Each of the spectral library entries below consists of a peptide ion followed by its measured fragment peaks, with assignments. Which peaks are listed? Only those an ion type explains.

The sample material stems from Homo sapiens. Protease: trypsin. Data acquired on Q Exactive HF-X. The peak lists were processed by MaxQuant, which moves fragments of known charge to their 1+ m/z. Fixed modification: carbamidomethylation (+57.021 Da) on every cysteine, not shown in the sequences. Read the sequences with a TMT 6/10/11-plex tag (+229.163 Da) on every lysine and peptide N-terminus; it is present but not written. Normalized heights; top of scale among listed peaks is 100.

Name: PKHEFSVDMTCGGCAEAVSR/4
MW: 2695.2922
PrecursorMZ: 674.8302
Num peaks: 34
104.053 4 imm(M)
110.071 3 imm(H)
133.043 12 imm(C(cam))
175.119 7 y1
201.087 2 int AE
218.059 3 int CG
230.170 11 tag ion
245.124 2 y2-NH3
262.151 5 y2
272.124 2 int AEA
275.081 3 int CGG
361.219 3 y3
432.257 12 y4
632.336 13 y6
633.375 1 b7-H2O++
792.367 5 y7
821.539 4 b3
849.389 6 y8
906.409 15 y9
950.583 10 b4
1066.439 8 y10
1069.656 2 a5
1097.652 8 b5
1156.689 2 a6
1166.672 8 b6-H2O
1184.684 15 b6
1255.759 6 a7
1283.752 7 b7
1398.779 100 b8
1529.820 13 b9
1602.875 1 a10
1612.857 17 b10-H2O
1630.868 8 b10
1904.938 2 b13
Est. probability: 98%

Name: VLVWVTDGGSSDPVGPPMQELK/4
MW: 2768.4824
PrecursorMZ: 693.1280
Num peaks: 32
101.071 11 imm(Q)
102.055 15 imm(E)
104.053 12 imm(M)
155.082 14 int GP
159.092 31 imm(W)
169.134 26 int PV-CO
183.113 8 int VT-H2O
197.129 20 int PV
201.123 12 int VT
215.139 10 int EL-CO
217.082 10 int TD
230.170 61 tag ion
243.134 10 int EL
252.134 8 int GPP
254.150 6 int PVG
260.106 10 int MQ
301.244 8 a1
329.239 23 b1
376.276 76 y1
442.323 46 b2
489.360 40 y2
541.391 100 b3
618.403 35 y3
699.475 8 a4
727.471 74 b4
746.461 21 y4
826.540 29 b5
877.502 13 y5
974.554 48 y6
1042.613 7 b7
1071.607 92 y7
1128.628 24 y8
Est. probability: 99%

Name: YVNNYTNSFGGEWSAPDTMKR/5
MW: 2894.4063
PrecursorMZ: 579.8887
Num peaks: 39
102.055 6 imm(E)
115.050 3 int GG
120.081 20 imm(F)
136.076 51 imm(Y)
159.092 47 imm(W)
175.119 11 y1
187.071 4 int GE
202.082 4 int NS
213.087 3 int PD
216.098 8 int TN
230.170 18 tag ion
244.093 3 int GGE
274.119 3 int WS
285.119 5 int TNS-H2O
303.128 5 int TNS
393.234 19 b1
492.302 15 b2
606.345 27 b3
692.396 6 a4
703.362 3 b4-NH3
720.389 44 b4
764.465 32 y4
879.492 7 y5
883.452 8 b5
959.520 6 y6-NH3
976.546 71 y6
984.499 8 b6
1047.583 30 y7
1134.614 100 y8
1167.561 8 b8-H2O
1185.573 3 b8
1303.666 4 y9-NH3
1320.694 35 y9
1449.735 4 y10
1506.756 10 y11
1545.766 3 y12-H2O
1563.779 26 y12
1710.842 6 y13
1797.882 4 y14
Est. probability: 99%

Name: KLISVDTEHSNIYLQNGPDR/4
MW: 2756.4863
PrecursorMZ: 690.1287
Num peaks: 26
102.055 10 imm(E)
110.071 85 imm(H)
136.076 61 imm(Y)
175.119 44 y1
230.170 44 tag ion
558.263 11 y5
686.322 14 y6
799.408 28 y7
813.597 11 b3
900.629 13 b4
944.451 20 y8-H2O
962.470 37 y8
1075.552 10 y9
1114.725 60 b6
1189.598 11 y10
1197.761 10 b7-H2O
1215.773 30 b7
1276.629 12 y11
1316.822 21 a8
1344.815 100 b8
1481.875 38 b9
1550.896 32 b10-H2O
1568.907 28 b10
1654.955 10 a11
1664.937 43 b11-H2O
1682.947 45 b11
Est. probability: 99%